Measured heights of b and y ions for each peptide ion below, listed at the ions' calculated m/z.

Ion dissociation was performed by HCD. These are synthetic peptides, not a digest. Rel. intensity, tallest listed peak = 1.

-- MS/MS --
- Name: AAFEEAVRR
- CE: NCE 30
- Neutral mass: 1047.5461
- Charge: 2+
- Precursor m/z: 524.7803
Peak m/z,INTENSITY,annotation
143.0815,0.20,b2
175.1190,1.00,y1
251.1664,0.20,y4^2
315.6877,0.40,y5^2
453.7432,0.80,y7^2
489.2618,0.40,y8^2
501.3256,0.20,y4
874.4418,0.40,b8

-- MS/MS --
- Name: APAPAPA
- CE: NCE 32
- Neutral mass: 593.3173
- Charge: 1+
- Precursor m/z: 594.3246
Peak m/z,INTENSITY,annotation
169.0972,0.24,b2
187.1077,1.00,y2
240.1343,0.30,b3
337.1870,0.21,b4
355.1976,0.48,y4
408.2242,0.38,b5
426.2347,0.10,y5
523.2875,0.09,y6

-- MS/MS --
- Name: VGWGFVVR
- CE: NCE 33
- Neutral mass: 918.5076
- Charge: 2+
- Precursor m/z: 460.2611
Peak m/z,INTENSITY,annotation
157.0972,0.12,b2
175.1190,0.17,y1
373.2558,0.14,y3
400.1979,0.06,b4
520.3242,0.21,y4
577.3456,1.00,y5
763.4250,0.38,y6
820.4464,0.91,y7

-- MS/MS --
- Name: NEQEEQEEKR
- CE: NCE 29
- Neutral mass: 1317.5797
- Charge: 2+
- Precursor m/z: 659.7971
Peak m/z,INTENSITY,annotation
175.1190,0.31,y1
244.0928,0.59,b2
303.2139,0.41,y2
372.1514,0.28,b3
432.2565,0.28,y3
501.1940,0.22,b4
538.2543,0.91,y8^2
561.2991,0.12,y4
602.7756,0.53,y9^2
689.3577,0.47,y5
818.4003,0.75,y6
947.4429,1.00,y7
1075.5015,0.94,y8

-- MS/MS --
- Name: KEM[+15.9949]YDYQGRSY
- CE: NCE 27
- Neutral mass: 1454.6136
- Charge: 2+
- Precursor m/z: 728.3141
Peak m/z,INTENSITY,annotation
258.1448,0.15,b2
269.1132,0.15,y2
405.1802,0.15,b3
482.2358,0.40,y4
568.2436,0.10,b4
594.2611,0.25,b9^2
610.2944,0.30,y5
637.7772,0.20,b10^2
664.2666,0.05,y10^2
683.2705,0.45,b5
773.3577,1.00,y6
846.3339,0.10,b6
888.3846,0.50,y7
974.3924,0.10,b7
1051.4480,0.55,y8
1198.4834,0.40,y9
1327.5260,0.45,y10

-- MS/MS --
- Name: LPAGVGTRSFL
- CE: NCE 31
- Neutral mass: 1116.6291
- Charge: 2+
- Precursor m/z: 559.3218
Peak m/z,INTENSITY,annotation
132.1019,0.02,y1
211.1441,0.17,b2
282.1812,0.07,b3
339.2027,0.05,b4
438.2711,0.04,b5
493.7745,0.06,b10^2
502.7798,1.00,y10^2
522.3035,0.02,y4
623.3511,0.06,y5
680.3726,0.56,y6
779.4410,0.14,y7
836.4625,0.75,y8
907.4996,0.89,y9
1004.5524,0.23,y10

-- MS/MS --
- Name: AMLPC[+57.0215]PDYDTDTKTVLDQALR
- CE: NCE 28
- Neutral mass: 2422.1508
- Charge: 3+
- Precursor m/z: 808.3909
Peak m/z,INTENSITY,annotation
175.1190,0.09,y1
203.0849,0.53,b2
316.1689,0.10,b3
487.2987,0.16,y4
522.3140,0.02,y9^2
572.8379,0.08,y10^2
602.3256,0.06,y5
670.3051,0.09,b6
680.8752,0.05,y12^2
715.4097,0.13,y6
814.4781,0.06,y7
819.9203,0.06,y14^2
877.4338,0.02,y15^2
915.5258,0.12,y8
925.9601,1.00,y16^2
1005.9755,0.16,y17^2
1054.5018,0.94,y18^2
1111.0439,0.07,y19^2
1144.6685,0.03,y10

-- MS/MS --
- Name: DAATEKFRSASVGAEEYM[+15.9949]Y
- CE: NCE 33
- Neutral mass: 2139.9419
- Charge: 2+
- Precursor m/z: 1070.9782
Peak m/z,INTENSITY,annotation
182.0812,0.07,y1
187.0713,0.46,b2
258.1085,0.45,b3
329.1166,1.00,y2
359.1561,0.22,b4
488.1987,0.08,b5
492.1799,0.36,y3
582.7858,0.07,b11^2
632.3200,0.07,b12^2
660.8307,0.04,b13^2
696.3493,0.15,b14^2
760.8706,0.50,b15^2
763.3621,0.09,b7
825.3919,0.84,b16^2
827.3825,0.06,y14^2
878.3237,0.06,y7
906.9236,0.25,b17^2
919.4632,0.13,b8
977.3921,0.04,y8
980.4413,0.10,b18^2
1006.4952,0.09,b9
1077.5323,0.21,b10
1164.5643,0.12,b11
1263.6328,0.32,b12
1320.6543,0.06,b13
1391.6914,0.12,b14
1520.7340,0.10,b15
1649.7766,0.07,b16